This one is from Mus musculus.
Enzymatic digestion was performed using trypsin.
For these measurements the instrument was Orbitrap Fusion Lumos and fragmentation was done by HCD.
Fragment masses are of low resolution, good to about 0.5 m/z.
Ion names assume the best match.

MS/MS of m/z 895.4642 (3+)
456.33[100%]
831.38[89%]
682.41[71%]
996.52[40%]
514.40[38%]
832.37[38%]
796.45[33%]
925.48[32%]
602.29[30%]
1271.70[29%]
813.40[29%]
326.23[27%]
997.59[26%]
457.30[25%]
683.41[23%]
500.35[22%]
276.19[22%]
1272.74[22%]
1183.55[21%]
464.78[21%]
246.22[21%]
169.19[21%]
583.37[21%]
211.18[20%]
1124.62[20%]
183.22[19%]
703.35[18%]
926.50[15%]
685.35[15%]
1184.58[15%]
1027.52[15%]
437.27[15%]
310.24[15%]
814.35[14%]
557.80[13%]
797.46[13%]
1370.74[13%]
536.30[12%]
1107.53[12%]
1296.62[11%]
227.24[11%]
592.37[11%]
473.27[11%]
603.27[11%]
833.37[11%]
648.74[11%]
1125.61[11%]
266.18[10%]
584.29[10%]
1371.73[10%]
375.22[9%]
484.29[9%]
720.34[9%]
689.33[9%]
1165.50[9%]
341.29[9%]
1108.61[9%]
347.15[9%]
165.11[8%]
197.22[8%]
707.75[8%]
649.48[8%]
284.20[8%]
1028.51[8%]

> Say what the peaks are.
ion	m/z
y2	246.22
y4	456.33
y6	682.41
y7	796.45
y8	925.48
y9	996.52
y10	1124.62
y11	1271.70
y12	1370.74
b2	211.18
b3	326.23
b4	473.27
b5	602.29
b6	703.35
b7	831.38
b9	1027.52
b9^2	514.40
y3-18	341.29
b6-18	685.35
b7-18	813.40
b11-18	1183.55
b12-18	1296.62
a2	183.22
y4+i	457.30
b5+i	603.27
y6+i	683.41
y7+i	797.46
b7+i	832.37
y8+i	926.50
y9+i	997.59
b9+i	1028.51
y10+i	1125.61
y11+i	1272.74
y12+i	1371.73

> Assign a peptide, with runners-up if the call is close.
- PLDFETQPVSSIVFQAENPEPLVK, 0.99

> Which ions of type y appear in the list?
y2, y4, y6, y7, y8, y9, y10, y11 and y12.

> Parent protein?
Cadherin-17 (Cdh17, Q9R100), residues 517 to 540.

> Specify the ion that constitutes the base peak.
The peak at m/z 456.33 belongs to y4, i.e. the last 4 residues (PLVK), charge 1+.

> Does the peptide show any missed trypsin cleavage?
None present.